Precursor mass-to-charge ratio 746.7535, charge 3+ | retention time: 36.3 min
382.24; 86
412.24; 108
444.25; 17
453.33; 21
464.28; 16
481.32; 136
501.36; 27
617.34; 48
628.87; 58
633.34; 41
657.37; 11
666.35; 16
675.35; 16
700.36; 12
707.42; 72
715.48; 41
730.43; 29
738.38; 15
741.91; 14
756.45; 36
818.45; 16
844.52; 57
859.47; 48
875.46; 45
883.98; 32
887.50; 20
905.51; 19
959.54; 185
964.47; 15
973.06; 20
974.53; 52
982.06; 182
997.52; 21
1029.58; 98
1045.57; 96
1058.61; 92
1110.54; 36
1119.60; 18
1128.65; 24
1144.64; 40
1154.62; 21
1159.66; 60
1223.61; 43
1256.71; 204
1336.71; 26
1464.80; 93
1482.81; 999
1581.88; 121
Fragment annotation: y6 at 715.48; y7 +E at 844.52; y8 +D at 959.54; y9 +V at 1058.61; y10 +T at 1159.66; y11 +P at 1256.71; y11++ at 628.87; y13 +PE at 1482.81; y13++ at 741.91; y14 +V at 1581.88; y17++ +PVK(+57.02) at 982.06; b5 at 657.37; b6 +V at 756.45; y13-H2O at 1464.80; y17-H2O++ at 973.06; int(PVK(+57.02)V) at 481.32; int(PVK(+57.02)VPE) at 707.42
Interpretation: FQPVK(+57.02)VPEPTVDETIQILK - 0.65; alternatively none of these - 0.35
Measured neutral mass: 2237.239 Da

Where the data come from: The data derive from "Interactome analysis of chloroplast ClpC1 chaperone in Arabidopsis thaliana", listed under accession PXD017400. The sample under study is from Arabidopsis thaliana. Sample details: material: rosette leaf, StrepTactin affinity eluate. Protease for the digest: trypsin. Note that the instrument was Q Exactive.